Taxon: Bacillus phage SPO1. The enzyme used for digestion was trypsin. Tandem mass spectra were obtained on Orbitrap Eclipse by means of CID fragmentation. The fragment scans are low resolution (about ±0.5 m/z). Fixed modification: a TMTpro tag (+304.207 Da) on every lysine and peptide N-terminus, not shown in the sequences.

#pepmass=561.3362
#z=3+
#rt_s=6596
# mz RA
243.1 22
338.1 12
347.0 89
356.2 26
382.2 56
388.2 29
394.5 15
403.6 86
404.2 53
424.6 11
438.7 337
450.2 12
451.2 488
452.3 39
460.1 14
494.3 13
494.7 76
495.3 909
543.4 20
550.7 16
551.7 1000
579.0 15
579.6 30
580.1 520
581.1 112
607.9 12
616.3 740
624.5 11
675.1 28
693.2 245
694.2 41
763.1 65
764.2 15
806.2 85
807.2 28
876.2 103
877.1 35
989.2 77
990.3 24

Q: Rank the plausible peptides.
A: DTNQILLEK [99%]

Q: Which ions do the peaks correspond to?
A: b_7++ = 551.7 | b_6++ = 495.3 | b_8++ = 616.3 | y_2 = 580.1 | y_1 = 451.2 | b_5++ = 438.7 | y_3 = 693.2 | b_5 = 876.2 | y_3++ = 347.0 | y_4++ = 403.6 | y_4 = 806.2 | b_6 = 989.2 | b_4 = 763.1 | b_4++ = 382.2 | y_3 M+1 = 694.2 | y_1 M+1 = 452.3 | b_5 M+1 = 877.1 | y_3-H2O = 675.1 | y_4 M+1 = 807.2 | b_6 M+1 = 990.3 | b_4 M+1 = 764.2

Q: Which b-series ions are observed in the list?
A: b4, b5, b6, b7 and b8.

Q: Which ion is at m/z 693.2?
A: m/z 693.2 is labelled y_3, which refers to the last 3 residues (LEK), charge 1+.

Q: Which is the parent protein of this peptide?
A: Gp2.8 (2.8, B6V2M8), residues 9 to 17.

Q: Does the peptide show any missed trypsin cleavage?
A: There are none.